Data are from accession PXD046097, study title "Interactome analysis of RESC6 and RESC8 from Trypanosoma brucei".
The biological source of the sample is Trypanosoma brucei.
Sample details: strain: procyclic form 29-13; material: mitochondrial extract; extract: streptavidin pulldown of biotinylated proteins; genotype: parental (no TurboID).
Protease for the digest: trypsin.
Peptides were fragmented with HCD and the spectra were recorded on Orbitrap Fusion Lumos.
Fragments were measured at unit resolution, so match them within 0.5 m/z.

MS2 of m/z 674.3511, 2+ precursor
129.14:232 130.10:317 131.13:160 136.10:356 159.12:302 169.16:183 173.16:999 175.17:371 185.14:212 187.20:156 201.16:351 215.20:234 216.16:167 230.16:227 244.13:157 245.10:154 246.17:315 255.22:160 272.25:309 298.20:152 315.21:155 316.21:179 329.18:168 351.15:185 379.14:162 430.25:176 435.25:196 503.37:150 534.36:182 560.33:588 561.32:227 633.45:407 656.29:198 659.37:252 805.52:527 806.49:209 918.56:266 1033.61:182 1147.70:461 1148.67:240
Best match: TVNDLGDVVYPR
Chance of being right: 99%
Other contenders: -
Mods: none; Formula: C59H94N16O20; Calculated mass: 1346.6830 Da; Mass error: +3.4 ppm; Explained intensity: 54%; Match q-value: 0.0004; Organism: Trypanosoma brucei; Measured neutral mass: 1346.688 Da; Order not fixed by the main ion series: T1-V2, G6-D7
Peak labels:
129.14:232[?] 130.10:317[?] 131.13:160[?] 136.10:356[immonium Y] 159.12:302[?] 169.16:183[?] 173.16:999[a2] 175.17:371[y1] 185.14:212[?] 187.20:156[?] 201.16:351[b2] 215.20:234[?] 216.16:167[?] 230.16:227[?] 244.13:157[?] 245.10:154[?] 246.17:315[?] 255.22:160[y2-NH3] 272.25:309[y2] 298.20:152[b3-NH3] 315.21:155[b3] 316.21:179[?] 329.18:168[?] 351.15:185[?] 379.14:162[?] 430.25:176[b4] 435.25:196[y3] 503.37:150[?] 534.36:182[y4] 560.33:588[?] 561.32:227[?] 633.45:407[y5] 656.29:198[?] 659.37:252[?] 805.52:527[y7] 806.49:209[y7 iso1] 918.56:266[y8] 1033.61:182[y9] 1147.70:461[y10] 1148.67:240[y10 iso1]